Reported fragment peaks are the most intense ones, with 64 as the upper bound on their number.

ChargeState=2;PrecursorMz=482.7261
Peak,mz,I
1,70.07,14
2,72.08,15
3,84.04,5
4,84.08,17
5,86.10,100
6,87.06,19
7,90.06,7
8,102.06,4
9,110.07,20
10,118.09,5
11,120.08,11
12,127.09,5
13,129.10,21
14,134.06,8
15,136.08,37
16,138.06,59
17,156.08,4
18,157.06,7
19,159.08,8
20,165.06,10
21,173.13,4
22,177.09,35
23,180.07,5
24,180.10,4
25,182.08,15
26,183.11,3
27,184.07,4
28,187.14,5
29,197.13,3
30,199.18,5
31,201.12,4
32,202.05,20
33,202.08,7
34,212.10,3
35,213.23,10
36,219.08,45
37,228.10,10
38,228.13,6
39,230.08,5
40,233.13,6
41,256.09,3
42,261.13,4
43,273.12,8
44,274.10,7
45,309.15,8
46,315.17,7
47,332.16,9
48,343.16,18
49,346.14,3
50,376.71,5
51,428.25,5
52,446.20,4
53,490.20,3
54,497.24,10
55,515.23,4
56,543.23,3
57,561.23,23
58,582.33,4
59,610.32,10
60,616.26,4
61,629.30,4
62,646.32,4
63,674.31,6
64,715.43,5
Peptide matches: {"AM[+15.9949]LGGDLNSA": 0.99}
Modified residues: oxidation on M2 | Theoretical neutral mass: 963.4331 Da | Backbone bonds with an ion: 6 of 9 | From protein: Myocyte-specific enhancer factor 2D (MEF2D, Q14814) | Residues: 204-213 | Precursor neutral mass: 963.438 Da | Residues the ladder does not order: A1-M2, L7-N8
Fragment ions: y1 at 90.06 | y2 at 177.09 | b2 at 219.08 | b3 at 332.16 | b5 at 446.20 | b6 at 561.23 | y2-H2O at 159.08 | y3-H2O at 273.12 | y3-NH3 at 274.10 | y7-NH3 at 616.26 | b6-CH4SO at 497.24 | b6-H2O at 543.23 | b7-CH4SO at 610.32 | internal LGG at 228.13 | internal GGD at 230.08 | internal LNS at 315.17 | internal DLN at 343.16 | immonium L/I at 86.10 | immonium N at 87.06

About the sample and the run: Organism of origin: Homo sapiens. Sample details: extract: MHC class I immunoprecipitated peptides. Enzyme field: none; sample not digested. Analysis was carried out on orbitrap.